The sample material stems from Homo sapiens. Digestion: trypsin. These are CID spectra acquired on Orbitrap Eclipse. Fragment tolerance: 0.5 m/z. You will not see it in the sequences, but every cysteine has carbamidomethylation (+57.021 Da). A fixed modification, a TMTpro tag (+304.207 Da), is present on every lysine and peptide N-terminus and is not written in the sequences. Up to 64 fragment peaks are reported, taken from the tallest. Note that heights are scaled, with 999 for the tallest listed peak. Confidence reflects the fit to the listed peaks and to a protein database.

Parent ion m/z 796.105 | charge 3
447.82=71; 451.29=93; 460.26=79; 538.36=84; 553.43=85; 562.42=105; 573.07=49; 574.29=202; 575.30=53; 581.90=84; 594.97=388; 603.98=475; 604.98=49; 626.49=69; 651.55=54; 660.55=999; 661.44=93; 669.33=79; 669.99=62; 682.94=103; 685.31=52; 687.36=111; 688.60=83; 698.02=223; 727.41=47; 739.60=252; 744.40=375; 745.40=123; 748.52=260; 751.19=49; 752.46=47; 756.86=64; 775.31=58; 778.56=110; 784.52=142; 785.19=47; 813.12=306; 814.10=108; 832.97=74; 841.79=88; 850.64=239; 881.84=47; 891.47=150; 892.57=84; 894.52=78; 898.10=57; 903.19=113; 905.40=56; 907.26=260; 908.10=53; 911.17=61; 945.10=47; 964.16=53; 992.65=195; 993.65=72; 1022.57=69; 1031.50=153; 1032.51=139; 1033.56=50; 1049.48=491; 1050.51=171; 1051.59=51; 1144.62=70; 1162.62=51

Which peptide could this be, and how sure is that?
LFSEIQTTLGTFGLNGLDR
ID confidence: 99%

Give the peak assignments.
460.26 (y4) | 562.42 (b7^2) | 574.29 (y5) | 575.30 (y5 isotope) | 581.90 (y11^2) | 660.55 (b9-18^2) | 682.94 (y13^2) | 687.36 (y6) | 698.02 (b10^2) | 727.41 (y7-17) | 739.60 (b11-18^2) | 744.40 (y7) | 745.40 (y7 isotope) | 748.52 (b11^2) | 813.12 (b12-18^2) | 850.64 (b13^2) | 891.47 (y8) | 892.57 (y8 isotope) | 894.52 (b5) | 898.10 (b14-18^2) | 907.26 (b14^2) | 964.16 (b15^2) | 992.65 (b16^2 or y9) | 1022.57 (b6) | 1031.50 (y10-18) | 1049.48 (y10) | 1050.51 (y10 isotope) | 1144.62 (y11-18) | 1162.62 (y11)

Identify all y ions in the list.
y4, y5, y6, y7, y8, y10, y11 and y13.

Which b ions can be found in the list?
b5, b6, b7, b10, b11, b13, b14 and b15.